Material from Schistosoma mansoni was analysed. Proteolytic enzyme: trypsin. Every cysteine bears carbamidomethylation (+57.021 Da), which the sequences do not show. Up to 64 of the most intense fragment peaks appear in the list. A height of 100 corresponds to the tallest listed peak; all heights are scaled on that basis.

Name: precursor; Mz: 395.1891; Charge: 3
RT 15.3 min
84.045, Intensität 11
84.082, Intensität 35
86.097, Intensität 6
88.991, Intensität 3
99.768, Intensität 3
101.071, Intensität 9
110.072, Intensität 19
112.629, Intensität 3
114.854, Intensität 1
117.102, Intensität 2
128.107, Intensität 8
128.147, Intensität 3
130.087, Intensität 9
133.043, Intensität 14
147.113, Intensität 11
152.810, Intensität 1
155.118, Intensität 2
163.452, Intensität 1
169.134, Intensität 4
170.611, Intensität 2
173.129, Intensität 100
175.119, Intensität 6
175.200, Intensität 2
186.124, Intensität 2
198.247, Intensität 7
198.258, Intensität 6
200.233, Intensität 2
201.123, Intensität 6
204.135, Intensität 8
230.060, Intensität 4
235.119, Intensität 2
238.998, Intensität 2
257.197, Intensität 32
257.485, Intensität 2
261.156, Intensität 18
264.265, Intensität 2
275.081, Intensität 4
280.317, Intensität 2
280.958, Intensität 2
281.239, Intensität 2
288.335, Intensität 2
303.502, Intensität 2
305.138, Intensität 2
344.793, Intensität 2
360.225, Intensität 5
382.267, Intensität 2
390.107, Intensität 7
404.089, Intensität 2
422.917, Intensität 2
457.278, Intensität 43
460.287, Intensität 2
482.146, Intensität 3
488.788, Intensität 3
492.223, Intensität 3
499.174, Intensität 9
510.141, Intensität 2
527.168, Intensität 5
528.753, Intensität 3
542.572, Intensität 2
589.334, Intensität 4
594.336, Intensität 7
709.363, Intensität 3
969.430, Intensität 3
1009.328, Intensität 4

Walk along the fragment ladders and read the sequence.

The precursor's neutral mass is 1182.545 Da, given m/z 395.1891 and charge 3+.

From the C-terminus, the y series, with water plus one proton (19.018) as its origin:
y1 147.113: +128.095 = K
y2 204.135: +57.022 = G
y3 261.156: +57.021 = G
y4 360.225: +99.069 = V
y5 457.278: +97.053 = P
y6 594.336: +137.058 = H
y7 709.363: +115.027 = D
End of the y ladder to MH+: 474.19 = residues left unassigned

The steps fix <474.19>DHPVGGK, where a mass stands for residues that they leave open.

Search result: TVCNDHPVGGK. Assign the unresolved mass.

TVC(+57.02)N weighs 474.190, for the gap of 474.19.
Calculated mass 1182.545 Da; observed 1182.545 Da.

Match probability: 0.99
Identified fragments: [(147.11, "y1"), (204.14, "y2"), (261.16, "y3"), (360.23, "y4"), (457.28, "y5"), (594.34, "y6"), (709.36, "y7"), (492.22, "y9++"), (201.12, "b2"), (130.09, "y1-NH3"), (186.12, "y2-H2O"), (173.13, "a2"), (235.12, "internal HP"), (275.08, "internal CN"), (390.11, "internal CND"), (527.17, "internal CNDH"), (84.08, "imm. K-NH3"), (110.07, "imm. H"), (133.04, "imm. C(cam)")]